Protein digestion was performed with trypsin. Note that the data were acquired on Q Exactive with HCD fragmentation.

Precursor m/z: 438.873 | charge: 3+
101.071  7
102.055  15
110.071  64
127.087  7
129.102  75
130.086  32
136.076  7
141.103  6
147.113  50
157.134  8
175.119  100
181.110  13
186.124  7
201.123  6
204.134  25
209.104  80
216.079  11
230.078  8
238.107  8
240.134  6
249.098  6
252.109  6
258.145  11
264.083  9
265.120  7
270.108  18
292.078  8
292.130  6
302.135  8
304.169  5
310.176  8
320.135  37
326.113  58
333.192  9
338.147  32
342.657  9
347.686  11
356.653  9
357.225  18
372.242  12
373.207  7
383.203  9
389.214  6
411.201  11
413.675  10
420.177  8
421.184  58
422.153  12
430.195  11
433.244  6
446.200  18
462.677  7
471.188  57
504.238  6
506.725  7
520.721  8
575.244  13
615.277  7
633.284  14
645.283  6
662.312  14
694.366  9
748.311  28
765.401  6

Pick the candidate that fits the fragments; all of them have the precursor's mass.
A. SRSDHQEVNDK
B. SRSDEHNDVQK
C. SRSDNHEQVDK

Answer: B

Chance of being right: 99%
Peak assignments:
immonium Q: 101.071
immonium E: 102.055
immonium H: 110.071
y1-18: 129.102
y1-17: 130.086
y1: 147.113
y2-17: 258.145
b6^2: 356.653
b7^2: 413.675
b4: 446.200
b8-17^2: 462.677
b8^2: 471.188
b9^2: 520.721
b5: 575.244